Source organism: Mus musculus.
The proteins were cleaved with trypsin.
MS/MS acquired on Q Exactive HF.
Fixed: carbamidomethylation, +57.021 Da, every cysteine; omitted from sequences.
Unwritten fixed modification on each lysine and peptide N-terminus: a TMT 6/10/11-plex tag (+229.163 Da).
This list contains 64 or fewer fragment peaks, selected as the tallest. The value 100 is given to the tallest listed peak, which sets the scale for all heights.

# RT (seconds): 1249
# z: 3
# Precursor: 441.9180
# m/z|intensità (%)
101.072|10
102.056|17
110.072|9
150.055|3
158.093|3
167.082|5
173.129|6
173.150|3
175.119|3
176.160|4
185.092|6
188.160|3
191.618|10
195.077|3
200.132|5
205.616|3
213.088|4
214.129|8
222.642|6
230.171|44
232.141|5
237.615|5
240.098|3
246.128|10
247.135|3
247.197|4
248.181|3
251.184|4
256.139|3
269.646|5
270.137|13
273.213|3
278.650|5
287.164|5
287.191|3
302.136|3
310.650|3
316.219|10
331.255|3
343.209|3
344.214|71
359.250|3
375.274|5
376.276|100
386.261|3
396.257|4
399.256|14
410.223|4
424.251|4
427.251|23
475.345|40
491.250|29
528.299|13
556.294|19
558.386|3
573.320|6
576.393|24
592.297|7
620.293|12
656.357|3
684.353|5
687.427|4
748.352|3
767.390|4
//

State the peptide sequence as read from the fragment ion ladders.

The precursor ion at m/z 441.9180 carries charge 3+, so its neutral mass is 1322.732 Da.

y series, reading in from the C-terminus, initial value water plus a proton (19.018):
y1 376.276: +357.258 = K(+229.16)
y2 475.345: +99.069 = V
y3 576.393: +101.048 = T
Beyond the last y ion, up to the whole peptide (MH+): 747.35 = an unassigned stretch

From a start of one proton (1.007), the b ions read from the N-terminal end:
b1 344.214: +343.207 = N with the terminal +229.16
b2 491.250: +147.036 = M(+15.99)
b3 620.293: +129.043 = E
b4 748.352: +128.059 = Q
End of the b ladder to MH+ - H2O: 557.38 = an unassigned stretch

Spectrum assigned to NM(+15.99)EQTVK (calc. 1322.727 Da).

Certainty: 0.99
Peak labels: 376.276: y1; 344.214: b1; 230.171: cleaved tag; 475.345: y2; 491.250: b2; 576.393: y3; 427.251: b2-CH4SO; 556.294: b3-CH4SO; 102.056: Imm-E; 620.293: b3; 101.072: Imm-Q; 316.219: a1; 592.297: a3; 684.353: b4-CH4SO; 687.427: y4-NH3; 748.352: b4; 359.250: y1-NH3; 558.386: y3-H2O